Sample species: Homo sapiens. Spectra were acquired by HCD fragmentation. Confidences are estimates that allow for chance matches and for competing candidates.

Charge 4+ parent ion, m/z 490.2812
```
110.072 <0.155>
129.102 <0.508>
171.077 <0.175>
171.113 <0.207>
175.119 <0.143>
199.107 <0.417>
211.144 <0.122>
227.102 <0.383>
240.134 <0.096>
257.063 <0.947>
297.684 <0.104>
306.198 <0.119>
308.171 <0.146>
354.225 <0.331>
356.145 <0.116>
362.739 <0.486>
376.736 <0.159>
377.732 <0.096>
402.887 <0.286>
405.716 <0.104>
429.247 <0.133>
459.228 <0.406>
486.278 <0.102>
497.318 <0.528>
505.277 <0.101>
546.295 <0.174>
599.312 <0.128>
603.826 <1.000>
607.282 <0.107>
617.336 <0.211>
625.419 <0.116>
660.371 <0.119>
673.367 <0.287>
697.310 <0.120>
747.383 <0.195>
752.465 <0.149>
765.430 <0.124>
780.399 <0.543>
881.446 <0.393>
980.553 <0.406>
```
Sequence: KDGKPLLPEPEEKPKPR
Reliability: 99%
Mods: none; Chemical formula: C88H148N24O26; Intensity explained: 38%; Protein: Calpastatin (CAST, P20810); Location: 347-363; Observed mass: 1957.096 Da; Residues whose order the peaks leave open: K1-K4, P5-L6, P8-E9, P10-E11, P14-P16
Marked peaks:
175.119,y1
497.318,y4
625.419,y5
377.732,y6++
980.553,y8
603.826,y10++
402.887,y10+++
660.371,y11++
765.430,y13++
429.247,b4
752.465,b7
376.736,b7++
546.295,y9-H2O++
227.102,b2-NH3
356.145,internal EPE